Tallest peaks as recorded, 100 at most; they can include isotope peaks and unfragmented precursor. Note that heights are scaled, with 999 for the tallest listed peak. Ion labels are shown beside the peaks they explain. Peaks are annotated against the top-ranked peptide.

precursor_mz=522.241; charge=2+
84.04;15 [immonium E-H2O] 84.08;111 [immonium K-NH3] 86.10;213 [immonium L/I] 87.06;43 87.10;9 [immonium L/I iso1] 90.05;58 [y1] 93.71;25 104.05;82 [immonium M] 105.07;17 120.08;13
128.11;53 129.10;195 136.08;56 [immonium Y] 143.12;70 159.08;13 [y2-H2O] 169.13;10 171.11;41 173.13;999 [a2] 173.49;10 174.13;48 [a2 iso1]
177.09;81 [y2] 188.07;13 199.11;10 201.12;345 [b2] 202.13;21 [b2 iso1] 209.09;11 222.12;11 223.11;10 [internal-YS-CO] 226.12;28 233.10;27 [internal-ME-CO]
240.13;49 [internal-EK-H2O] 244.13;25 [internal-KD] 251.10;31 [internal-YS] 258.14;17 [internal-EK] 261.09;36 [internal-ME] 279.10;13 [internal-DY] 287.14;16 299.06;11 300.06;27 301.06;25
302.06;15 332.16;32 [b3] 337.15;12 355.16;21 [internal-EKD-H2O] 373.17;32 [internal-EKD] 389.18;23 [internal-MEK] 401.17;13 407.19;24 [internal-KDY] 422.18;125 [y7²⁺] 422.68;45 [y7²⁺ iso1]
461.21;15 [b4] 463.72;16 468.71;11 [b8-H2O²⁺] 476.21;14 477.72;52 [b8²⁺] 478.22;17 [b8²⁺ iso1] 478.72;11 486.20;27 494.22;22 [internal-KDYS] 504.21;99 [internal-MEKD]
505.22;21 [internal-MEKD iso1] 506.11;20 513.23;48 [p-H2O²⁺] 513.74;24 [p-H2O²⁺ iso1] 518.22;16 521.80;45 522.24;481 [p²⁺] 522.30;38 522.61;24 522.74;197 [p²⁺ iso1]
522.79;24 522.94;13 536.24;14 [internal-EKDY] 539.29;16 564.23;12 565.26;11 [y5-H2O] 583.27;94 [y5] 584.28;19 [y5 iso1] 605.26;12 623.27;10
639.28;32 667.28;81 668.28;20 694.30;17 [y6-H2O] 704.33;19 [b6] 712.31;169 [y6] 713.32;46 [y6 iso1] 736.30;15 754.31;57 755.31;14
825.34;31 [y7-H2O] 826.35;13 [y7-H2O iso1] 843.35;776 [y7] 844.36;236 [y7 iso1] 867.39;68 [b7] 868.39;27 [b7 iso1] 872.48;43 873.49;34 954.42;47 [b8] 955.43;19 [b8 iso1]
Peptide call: SIMEKDYSA
Conf.: almost certain
Not ruled out: none close
PTMs: none
Molecular formula: C44H70N10O17S
Monoisotopic mass: 1042.4641 Da
Matched intensity: 80%
From protein: Nesprin-2 (SYNE2, Q8WXH0)

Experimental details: This one is from Homo sapiens. Experimental condition: run type: fraction series; strain: SK-N-MC expressing HLA-A*02:01; material: cells; health: Ewing sarcoma; treatment: interferon gamma; dose: 100 IU/mL; time: 24 h; extract: HLA class I peptides (bb7.2 immunoprecipitation); fraction: 2. Digestion: none; peptides measured without protease treatment. Spectra from Orbitrap Fusion, fragmentation method HCD.